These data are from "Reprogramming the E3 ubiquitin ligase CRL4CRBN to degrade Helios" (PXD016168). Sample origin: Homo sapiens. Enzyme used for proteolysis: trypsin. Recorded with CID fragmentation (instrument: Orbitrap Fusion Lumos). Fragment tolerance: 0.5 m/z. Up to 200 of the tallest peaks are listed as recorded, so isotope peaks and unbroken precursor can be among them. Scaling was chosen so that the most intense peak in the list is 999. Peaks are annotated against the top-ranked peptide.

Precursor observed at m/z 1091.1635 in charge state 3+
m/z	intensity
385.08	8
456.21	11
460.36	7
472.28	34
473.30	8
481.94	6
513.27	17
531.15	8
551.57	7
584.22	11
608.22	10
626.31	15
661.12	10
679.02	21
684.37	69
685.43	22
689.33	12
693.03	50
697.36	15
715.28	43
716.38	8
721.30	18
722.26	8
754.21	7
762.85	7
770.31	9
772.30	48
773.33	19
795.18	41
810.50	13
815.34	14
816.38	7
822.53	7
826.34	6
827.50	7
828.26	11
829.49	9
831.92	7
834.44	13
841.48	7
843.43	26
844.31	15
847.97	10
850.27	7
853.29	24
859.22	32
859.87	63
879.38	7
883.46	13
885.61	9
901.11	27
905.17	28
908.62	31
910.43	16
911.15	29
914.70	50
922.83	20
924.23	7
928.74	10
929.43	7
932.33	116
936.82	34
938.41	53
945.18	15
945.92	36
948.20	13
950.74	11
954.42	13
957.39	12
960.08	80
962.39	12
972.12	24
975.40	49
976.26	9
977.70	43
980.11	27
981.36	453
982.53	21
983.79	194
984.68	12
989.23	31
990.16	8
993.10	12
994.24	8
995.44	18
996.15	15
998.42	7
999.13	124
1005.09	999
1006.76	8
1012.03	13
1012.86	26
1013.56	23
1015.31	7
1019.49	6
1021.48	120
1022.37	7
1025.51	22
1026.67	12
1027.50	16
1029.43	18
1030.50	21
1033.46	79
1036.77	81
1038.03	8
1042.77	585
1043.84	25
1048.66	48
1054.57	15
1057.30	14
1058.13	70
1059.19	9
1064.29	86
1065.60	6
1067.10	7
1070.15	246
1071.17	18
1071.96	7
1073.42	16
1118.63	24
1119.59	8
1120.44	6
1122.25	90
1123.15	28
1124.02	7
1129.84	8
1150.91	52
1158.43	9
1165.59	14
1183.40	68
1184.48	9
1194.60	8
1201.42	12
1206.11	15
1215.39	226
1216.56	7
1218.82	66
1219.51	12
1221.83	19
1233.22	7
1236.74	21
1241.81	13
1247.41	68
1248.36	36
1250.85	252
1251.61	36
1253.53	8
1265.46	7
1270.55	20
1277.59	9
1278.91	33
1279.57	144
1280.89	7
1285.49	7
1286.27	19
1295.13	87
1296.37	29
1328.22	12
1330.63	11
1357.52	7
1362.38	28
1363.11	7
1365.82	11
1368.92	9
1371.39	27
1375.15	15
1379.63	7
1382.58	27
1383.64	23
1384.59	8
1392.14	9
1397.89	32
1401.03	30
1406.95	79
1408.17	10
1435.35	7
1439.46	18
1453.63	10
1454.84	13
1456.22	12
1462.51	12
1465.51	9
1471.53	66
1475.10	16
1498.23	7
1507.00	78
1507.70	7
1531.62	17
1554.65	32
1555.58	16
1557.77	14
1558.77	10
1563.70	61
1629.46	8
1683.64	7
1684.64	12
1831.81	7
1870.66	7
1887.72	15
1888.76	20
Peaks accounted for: 715.28 [y7], 772.30 [y8], 843.43 [y9], 1382.58 [y14], 1554.65 [y16], 1012.86 [y20(2+)], 472.28 [b2], 684.37 [b4], 1247.41 [b9], 859.22 [b13(2+)], 1122.25 [b18(2+)], 1215.39 [b20(2+)], 1250.85 [b21(2+)], 1278.91 [b22(2+)], 981.36 [b26(3+)], 1005.09 [b27(3+)], 1042.77 [b28(3+)], 932.33 [b25-H2O(3+)], 473.30 [b2 isotope], 685.43 [b4 isotope], 716.38 [y7 isotope], 773.33 [y8 isotope], 844.31 [y9 isotope], 1248.36 [b9 isotope], 1383.64 [y14 isotope], 1555.58 [y16 isotope]
Interpretation: [TMT6plex]-IEPDMM[Oxidation]GVEHGFETASHEGEAGPSAEALQ
Est. probability: 55%
Other candidates: [TMT6plex]-IEPDM[Oxidation]MGVEHGFETASHEGEAGPSAEALQ (confidence 45%)
Too few site-determining ions to place the modification firmly.